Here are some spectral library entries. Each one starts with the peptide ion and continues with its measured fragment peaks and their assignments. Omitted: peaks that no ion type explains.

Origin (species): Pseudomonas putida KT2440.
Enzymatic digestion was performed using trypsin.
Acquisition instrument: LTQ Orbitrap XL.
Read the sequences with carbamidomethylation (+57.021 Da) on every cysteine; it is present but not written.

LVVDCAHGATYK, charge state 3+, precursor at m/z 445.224
"110.071","88" (H immonium)
"129.102","229" (y1-H2O)
"130.086","110" (y1-NH3)
"133.043","23" (C(cam) immonium)
"136.075","112" (Y immonium)
"147.113","219" (y1)
"185.164","999" (a2)
"213.160","221" (b2)
"215.103","93" (int. VD)
"454.207","252" (y8 2+)
"511.721","374" (y9 2+)
"539.281","158" (y5)
"561.254","385" (y10 2+)
"676.342","206" (y6)
"747.373","78" (y7)
"907.404","93" (y8)
"1022.434","138" (y9)
How sure: very strong, 99%